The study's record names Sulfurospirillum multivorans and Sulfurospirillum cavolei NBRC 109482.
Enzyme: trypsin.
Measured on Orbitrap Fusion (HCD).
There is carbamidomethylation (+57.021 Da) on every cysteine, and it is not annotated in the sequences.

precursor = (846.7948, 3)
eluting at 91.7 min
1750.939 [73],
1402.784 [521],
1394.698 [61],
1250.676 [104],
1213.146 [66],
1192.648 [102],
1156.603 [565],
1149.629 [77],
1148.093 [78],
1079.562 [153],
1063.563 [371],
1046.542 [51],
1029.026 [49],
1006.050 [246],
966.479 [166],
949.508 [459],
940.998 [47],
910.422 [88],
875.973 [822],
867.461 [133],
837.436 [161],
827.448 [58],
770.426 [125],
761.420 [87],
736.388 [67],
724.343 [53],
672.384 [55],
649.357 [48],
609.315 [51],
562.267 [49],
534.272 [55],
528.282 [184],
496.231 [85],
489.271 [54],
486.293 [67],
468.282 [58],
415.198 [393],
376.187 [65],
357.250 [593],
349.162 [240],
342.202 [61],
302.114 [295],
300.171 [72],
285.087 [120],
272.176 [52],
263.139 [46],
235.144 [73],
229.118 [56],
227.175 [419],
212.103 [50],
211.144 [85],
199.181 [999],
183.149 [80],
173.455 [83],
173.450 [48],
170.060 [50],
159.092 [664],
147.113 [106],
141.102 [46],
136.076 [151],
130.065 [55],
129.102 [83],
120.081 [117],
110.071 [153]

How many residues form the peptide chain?
Length: 21 residues.

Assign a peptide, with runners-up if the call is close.
- ILWDLFPNHPLLLETSYEPLK (almost certain)

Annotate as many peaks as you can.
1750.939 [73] y(15),
1402.784 [521] y(12),
1394.698 [61] none,
1250.676 [104] none,
1213.146 [66] y(20)++,
1192.648 [102] y(10),
1156.603 [565] y(19)++,
1149.629 [77] none,
1148.093 [78] y(19)-NH3++,
1079.562 [153] y(9),
1063.563 [371] y(18)++,
1046.542 [51] none,
1029.026 [49] none,
1006.050 [246] y(17)++,
966.479 [166] y(8),
949.508 [459] y(16)++,
940.998 [47] y(16)-NH3++,
910.422 [88] none,
875.973 [822] y(15)++,
867.461 [133] none,
837.436 [161] y(7),
827.448 [58] y(14)++,
770.426 [125] y(13)++,
761.420 [87] y(13)-H2O++,
736.388 [67] y(6),
724.343 [53] none,
672.384 [55] internal PNHPLL,
649.357 [48] y(5),
609.315 [51] none,
562.267 [49] internal WDLF,
534.272 [55] none,
528.282 [184] b(4),
496.231 [85] internal FPNH,
489.271 [54] none,
486.293 [67] y(4),
468.282 [58] y(4)-H2O,
415.198 [393] internal LWD,
376.187 [65] internal DLF,
357.250 [593] y(3),
349.162 [240] internal PNH,
342.202 [61] none,
302.114 [295] internal WD,
300.171 [72] internal LW,
285.087 [120] none,
272.176 [52] internal LW-CO,
263.139 [46] none,
235.144 [73] none,
229.118 [56] internal DL,
227.175 [419] b(2),
212.103 [50] internal PN,
211.144 [85] internal PL,
199.181 [999] a(2),
183.149 [80] internal PL-CO,
173.455 [83] none,
173.450 [48] none,
170.060 [50] none,
159.092 [664] immonium W,
147.113 [106] y(1),
141.102 [46] none,
136.076 [151] immonium Y,
130.065 [55] none,
129.102 [83] y(1)-H2O,
120.081 [117] immonium F,
110.071 [153] immonium H

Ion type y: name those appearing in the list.
y1, y3, y4, y5, y6, y7, y8, y9, y10, y12, y13, y14, y15, y16, y17, y18, y19 and y20.

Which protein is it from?
Glutathionylspermidine synthetase (SMUL_0144, A0AA86AL19, Sulfurospirillum multivorans), residues 281 to 301.

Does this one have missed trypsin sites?
The peptide contains none.